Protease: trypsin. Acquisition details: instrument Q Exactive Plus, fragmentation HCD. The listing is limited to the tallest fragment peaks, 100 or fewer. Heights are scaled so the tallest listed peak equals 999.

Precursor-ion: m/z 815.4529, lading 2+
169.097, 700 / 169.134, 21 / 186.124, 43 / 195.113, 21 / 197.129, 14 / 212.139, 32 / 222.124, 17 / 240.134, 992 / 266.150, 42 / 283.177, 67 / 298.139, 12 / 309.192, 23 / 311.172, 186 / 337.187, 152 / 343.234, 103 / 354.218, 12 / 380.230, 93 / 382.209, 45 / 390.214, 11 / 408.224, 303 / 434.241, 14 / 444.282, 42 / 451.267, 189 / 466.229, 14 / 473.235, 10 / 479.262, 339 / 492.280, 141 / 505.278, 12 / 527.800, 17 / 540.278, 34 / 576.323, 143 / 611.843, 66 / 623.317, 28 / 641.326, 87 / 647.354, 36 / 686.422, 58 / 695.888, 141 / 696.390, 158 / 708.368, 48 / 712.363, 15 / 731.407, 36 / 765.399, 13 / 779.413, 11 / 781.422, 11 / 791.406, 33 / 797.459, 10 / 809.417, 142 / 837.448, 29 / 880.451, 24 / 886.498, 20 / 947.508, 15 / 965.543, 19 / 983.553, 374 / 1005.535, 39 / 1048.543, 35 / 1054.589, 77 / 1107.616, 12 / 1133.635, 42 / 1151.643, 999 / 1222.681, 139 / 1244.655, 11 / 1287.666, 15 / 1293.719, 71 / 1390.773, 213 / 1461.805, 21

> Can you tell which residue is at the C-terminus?
K, lysine.

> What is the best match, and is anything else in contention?
PAAPAAPAPAEK(gg)TPVK, 0.99

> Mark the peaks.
{"y3": 343.234, "y4": 444.282, "y5": 686.422, "y7": 886.498, "y8": 983.553, "y8++": 492.280, "y9": 1054.589, "y9++": 527.800, "y10": 1151.643, "y11": 1222.681, "y11++": 611.843, "y12": 1293.719, "y13": 1390.773, "y13++": 695.888, "y14": 1461.805, "y14++": 731.407, "b2": 169.097, "b3": 240.134, "b4": 337.187, "b5": 408.224, "b6": 479.262, "b8": 647.354, "b13": 1287.666, "y6-H2O": 797.459, "y8-H2O": 965.543, "y10-H2O": 1133.635, "b3-H2O": 222.124, "b5-H2O": 390.214, "a3": 212.139, "a4": 309.192, "a5": 380.230, "a6": 451.267, "internal PV-CO": 169.134, "internal PV": 197.129, "internal PAP": 266.150, "internal PAE": 298.139, "internal AAPA": 311.172, "internal PAPAE": 466.229, "internal EK(gg)T": 473.235, "internal PAAPAP": 505.278, "internal PAEK(gg)": 540.278, "internal PAEK(gg)T": 641.326, "internal PAPAEK(gg)": 708.368, "y13++ isotope": 696.390}

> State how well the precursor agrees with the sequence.
Calculated m/z: 815.4516; error: +1.6 ppm.

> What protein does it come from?
Histone H1.4 (H1-4, P10412), residues 6 to 21.